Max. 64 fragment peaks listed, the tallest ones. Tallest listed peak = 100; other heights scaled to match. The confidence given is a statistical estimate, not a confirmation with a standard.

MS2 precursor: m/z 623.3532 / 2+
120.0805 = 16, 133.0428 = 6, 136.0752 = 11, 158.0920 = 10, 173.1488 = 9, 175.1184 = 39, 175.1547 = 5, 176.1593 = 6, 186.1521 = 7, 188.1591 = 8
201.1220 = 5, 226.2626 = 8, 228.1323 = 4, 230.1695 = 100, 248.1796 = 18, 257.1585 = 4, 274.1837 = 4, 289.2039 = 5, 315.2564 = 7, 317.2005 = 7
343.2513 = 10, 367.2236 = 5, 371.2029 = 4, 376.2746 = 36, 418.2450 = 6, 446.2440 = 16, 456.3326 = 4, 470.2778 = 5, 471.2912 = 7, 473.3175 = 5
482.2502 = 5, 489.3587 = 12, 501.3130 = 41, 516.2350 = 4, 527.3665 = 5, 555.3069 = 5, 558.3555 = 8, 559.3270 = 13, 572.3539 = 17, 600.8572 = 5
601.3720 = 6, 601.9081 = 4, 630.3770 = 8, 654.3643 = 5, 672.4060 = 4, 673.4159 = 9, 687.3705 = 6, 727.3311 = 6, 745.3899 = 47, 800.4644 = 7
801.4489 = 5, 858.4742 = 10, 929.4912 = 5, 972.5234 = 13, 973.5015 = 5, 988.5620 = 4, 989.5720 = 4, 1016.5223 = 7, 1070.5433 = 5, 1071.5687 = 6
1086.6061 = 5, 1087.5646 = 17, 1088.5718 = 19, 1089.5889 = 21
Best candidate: [TMT6plex]-SEIADLNVR (99%)
Chemical formula: C50[13C]4H93N14[15N]O18 | Explained intensity: 49% | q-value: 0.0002 | Protein match: Keratin, type II cytoskeletal 80 (KRT80, Q6KB66) | Protein positions: 297-305 | Protein's organism: Homo sapiens | Precursor neutral mass: 1244.692 Da | Residues whose order the peaks leave open: none
Identified fragments: 175.1184 y(1), 274.1837 y(2), 501.3130 y(4), 687.3705 y(6), 800.4644 y(7), 929.4912 y(8), 317.2005 b(1), 446.2440 b(2), 559.3270 b(3), 630.3770 b(4), 745.3899 b(5), 858.4742 b(6), 972.5234 b(7), 1071.5687 b(8), 158.0920 y(1)-NH3, 257.1585 y(2)-NH3, 371.2029 y(3)-NH3, 289.2039 a(1), 418.2450 a(2), 230.1695 whole tag

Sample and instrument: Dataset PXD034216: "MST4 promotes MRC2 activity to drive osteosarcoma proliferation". Organism: Homo sapiens. The sample: strain: SaOS-2; material: osteosarcoma cells; tmt mix: MST4 overexpression and empty vector control, three replicates each. For digestion, trypsin was used. Fragmentation: HCD; instrument: Orbitrap Fusion.